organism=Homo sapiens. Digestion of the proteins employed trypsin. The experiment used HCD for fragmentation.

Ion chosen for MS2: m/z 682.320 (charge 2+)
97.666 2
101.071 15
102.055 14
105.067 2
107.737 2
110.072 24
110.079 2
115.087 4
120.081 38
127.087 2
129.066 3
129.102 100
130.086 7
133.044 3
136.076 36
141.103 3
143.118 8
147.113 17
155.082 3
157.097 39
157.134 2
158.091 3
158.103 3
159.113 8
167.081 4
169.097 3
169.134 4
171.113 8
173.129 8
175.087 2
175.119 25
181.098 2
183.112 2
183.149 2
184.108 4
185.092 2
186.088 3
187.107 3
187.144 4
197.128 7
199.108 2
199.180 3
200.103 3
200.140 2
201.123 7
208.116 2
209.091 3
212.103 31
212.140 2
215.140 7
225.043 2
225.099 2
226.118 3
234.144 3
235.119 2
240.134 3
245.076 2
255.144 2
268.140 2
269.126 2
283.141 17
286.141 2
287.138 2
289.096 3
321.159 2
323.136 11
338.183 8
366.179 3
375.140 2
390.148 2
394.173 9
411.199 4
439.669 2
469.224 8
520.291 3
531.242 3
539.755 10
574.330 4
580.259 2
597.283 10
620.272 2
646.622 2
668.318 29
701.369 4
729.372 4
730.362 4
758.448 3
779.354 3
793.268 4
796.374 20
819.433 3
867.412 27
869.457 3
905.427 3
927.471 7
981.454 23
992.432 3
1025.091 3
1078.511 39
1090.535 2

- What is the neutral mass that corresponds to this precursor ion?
  The calculation (m/z − 1.00728) × 2 returns 1362.625 Da.

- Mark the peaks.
  y1 +R 175.119, y2 +Y 338.183, y3 +M 469.224, y4 +Q 597.283, y5 +A 668.318, y6 +Q 796.374, y7 +A 867.412, y8 +N 981.454, y9 +P 1078.511, y9^2 539.755, b1 +(+43.01)-L 157.097, b2 +E 286.141, y1-17 158.091, y2-17 321.159, y4-17 580.259, y6-17 779.354, y9-17^2 531.242, a1 129.102, internal PN-28 184.108, internal NA 186.088, internal AQ 200.103, internal PN 212.103, internal PNA 283.141, internal PNAQ 411.199, imm Q 101.071, imm E 102.055, imm Y 136.076, b1 13C 158.103

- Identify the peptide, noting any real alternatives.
  * (+43.01)-LEPNAQAQMYR (strong)

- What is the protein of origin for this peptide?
  AP-2 complex subunit alpha-1 (AP2A1, O95782), residues 945 to 955.

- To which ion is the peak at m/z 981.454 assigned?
  m/z 981.454 corresponds to y8, i.e. the last 8 residues (NAQAQMYR), charge 1+.

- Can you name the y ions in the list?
  y1, y2, y3, y4, y5, y6, y7, y8 and y9.